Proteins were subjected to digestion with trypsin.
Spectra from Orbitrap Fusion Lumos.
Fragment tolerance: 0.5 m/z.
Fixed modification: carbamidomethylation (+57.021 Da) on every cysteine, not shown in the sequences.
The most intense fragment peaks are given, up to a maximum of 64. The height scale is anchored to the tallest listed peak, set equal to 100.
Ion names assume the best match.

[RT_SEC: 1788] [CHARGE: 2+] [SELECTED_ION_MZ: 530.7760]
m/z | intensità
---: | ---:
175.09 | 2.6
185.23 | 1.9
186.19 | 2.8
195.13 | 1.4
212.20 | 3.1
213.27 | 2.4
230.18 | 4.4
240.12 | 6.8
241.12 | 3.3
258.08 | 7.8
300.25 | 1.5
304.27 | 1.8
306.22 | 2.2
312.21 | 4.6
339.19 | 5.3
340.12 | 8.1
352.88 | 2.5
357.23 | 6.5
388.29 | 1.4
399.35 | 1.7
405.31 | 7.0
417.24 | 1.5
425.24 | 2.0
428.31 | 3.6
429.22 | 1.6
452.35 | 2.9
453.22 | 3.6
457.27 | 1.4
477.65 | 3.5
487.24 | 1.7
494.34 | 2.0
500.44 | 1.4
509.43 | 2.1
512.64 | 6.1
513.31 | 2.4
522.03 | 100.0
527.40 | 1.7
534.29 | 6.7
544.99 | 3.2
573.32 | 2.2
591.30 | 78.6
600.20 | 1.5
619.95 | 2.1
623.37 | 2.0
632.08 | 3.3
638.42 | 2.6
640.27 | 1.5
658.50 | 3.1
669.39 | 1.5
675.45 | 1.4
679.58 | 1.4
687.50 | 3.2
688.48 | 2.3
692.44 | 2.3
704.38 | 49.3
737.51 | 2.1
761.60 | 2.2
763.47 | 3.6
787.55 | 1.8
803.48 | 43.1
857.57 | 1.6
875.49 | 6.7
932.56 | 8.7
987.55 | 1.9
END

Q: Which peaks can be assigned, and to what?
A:
y1: 175.09
y2: 306.22
y3: 405.31
y4: 534.29
y5: 591.30
y6: 704.38
y6^2+: 352.88
y7: 803.48
y8: 932.56
b2: 258.08
b3: 357.23
y5-18: 573.32
b2-18: 240.12
b3-18: 339.19
b3-17: 340.12
b4-18: 452.35
b4-17: 453.22
b5-18: 509.43
b6-18: 638.42
b7-18: 737.51
a2: 230.18
precursor-18^2+: 522.03

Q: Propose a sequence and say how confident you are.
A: {"QEVLGEVMR": "confident, 99%"}

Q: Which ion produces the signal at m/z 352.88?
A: Ion y6^2+ is the peak at m/z 352.88: the last 6 residues (LGEVMR), charge 2+.

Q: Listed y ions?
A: y1, y2, y3, y4, y5, y6, y7 and y8.

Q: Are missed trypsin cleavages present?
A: None were missed.